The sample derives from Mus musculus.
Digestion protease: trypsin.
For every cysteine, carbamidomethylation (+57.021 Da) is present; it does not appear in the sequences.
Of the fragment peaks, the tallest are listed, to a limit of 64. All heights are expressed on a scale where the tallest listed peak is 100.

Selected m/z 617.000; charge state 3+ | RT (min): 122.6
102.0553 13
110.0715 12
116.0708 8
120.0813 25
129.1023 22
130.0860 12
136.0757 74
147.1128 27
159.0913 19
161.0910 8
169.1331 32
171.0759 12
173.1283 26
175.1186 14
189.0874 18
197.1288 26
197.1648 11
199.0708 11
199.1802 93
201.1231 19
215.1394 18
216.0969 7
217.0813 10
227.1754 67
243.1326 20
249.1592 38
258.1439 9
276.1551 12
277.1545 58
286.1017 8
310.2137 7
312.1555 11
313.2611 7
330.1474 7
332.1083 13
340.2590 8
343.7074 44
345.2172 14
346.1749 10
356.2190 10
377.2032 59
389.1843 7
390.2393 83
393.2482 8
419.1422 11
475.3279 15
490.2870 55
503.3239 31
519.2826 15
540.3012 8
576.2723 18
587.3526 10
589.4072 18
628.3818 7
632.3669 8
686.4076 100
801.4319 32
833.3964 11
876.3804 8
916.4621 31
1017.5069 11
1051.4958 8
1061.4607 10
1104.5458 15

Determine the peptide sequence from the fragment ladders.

The neutral mass of the precursor (m/z 617.000, 3+) is 1847.978 Da.

y series from the C-terminal end, starting value H2O + H+ (19.018):
y1 147.1128: +128.0950 = K
y2 276.1551: +129.0423 = E
y3 377.2032: +101.0481 = T
y4 490.2870: +113.0838 = L/I
y6 686.4076: +196.1206 = a gap that could be P + V
y7 801.4319: +115.0243 = D
y8 916.4621: +115.0302 = D
y9 1017.5069: +101.0448 = T
y10 1104.5458: +87.0389 = S
Gap from the last y ion to MH+: 744.44 = residues left unassigned

For the b series, read from the N-terminus and start from a proton (1.007):
b2 227.1754: +226.1681 = perhaps L/I + L/I
b3 390.2393: +163.0639 = Y
b4 503.3239: +113.0846 = L/I

b 503.3239 plus y 1104.5458 differs from the neutral mass plus two protons by 242.12 = a gap that could be E + L/I, or K + N

Reading, N- to C-terminus: <gap 226.1681>YL<gap 242.12>STDD<gap 196.1206>LTEK (unresolved stretches are given as masses). Any L could be I.

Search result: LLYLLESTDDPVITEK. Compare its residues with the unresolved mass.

The gap of 226.1681 is LL, calculated 226.168.
The gap of 242.12 is LE, calculated 242.127.
The gap of 196.1206 is PV, calculated 196.121.
Its calculated mass is 1847.977 Da, and the precursor gives 1847.978.

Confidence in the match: secure, 99%
Fragment annotation:
| m/z | ion |
|---|---|
| 102.06 | E immonium |
| 129.10 | y1-H2O |
| 130.09 | y1-NH3 |
| 136.08 | Y immonium |
| 147.11 | y1 |
| 161.09 | int(ST-CO) |
| 169.13 | int(PV-CO) |
| 171.08 | int(ST-H2O) |
| 189.09 | int(ST) |
| 197.13 | int(PV) |
| 199.07 | int(ES-H2O) |
| 199.18 | a2 |
| 215.14 | int(IT) |
| 217.08 | int(ES) |
| 227.18 | b2 |
| 243.13 | int(LE) |
| 249.16 | int(LY-CO) |
| 258.14 | y2-H2O |
| 276.16 | y2 |
| 277.15 | int(LY) |
| 310.21 | int(PVI) |
| 312.16 | int(DPV) |
| 332.11 | int(TDD) |
| 343.71 | y6++ |
| 356.22 | int(LLE) |
| 377.20 | y3 |
| 390.24 | b3 |
| 419.14 | int(STDD) |
| 475.33 | a4 |
| 490.29 | y4 |
| 503.32 | b4 |
| 519.28 | int(YLLE) |
| 540.30 | int(PVITE) |
| 686.41 | y6 |
| 801.43 | y7 |
| 916.46 | y8 |
| 1017.51 | y9 |
| 1104.55 | y10 |